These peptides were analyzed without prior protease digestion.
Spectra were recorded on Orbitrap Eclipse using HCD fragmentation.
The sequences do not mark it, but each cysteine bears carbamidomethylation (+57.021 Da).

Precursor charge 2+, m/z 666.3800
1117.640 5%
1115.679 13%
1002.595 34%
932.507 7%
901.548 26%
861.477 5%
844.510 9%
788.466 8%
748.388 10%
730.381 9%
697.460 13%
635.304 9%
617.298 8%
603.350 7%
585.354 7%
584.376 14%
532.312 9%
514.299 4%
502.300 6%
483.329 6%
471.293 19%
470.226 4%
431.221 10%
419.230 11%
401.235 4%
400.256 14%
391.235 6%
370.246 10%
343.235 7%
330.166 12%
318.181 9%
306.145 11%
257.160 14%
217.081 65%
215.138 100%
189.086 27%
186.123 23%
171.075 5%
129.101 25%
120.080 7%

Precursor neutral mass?
1330.745 Da, from (m/z − 1.00728) × 2.

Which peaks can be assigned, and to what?
imm(F) 120.08
int. GK 186.12
a2 189.09
y2 215.14
b2 217.08
int. AGK 257.16
int. TGF 306.15
int. GFL 318.18
b3 330.17
y3 343.24
int. LAGK 370.25
y4 400.26
int. ITGF 419.23
b4 431.22
b5-H2O 470.23
y5 471.29
y6 584.38
b6-H2O 617.30
b6 635.30
y7 697.46
b7-H2O 730.38
b7 748.39
b8 861.48
y9 901.55
b9 932.51
y10 1002.60
y11 1115.68
b11 1117.64

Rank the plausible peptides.
SEITGFLLAGKPV [high]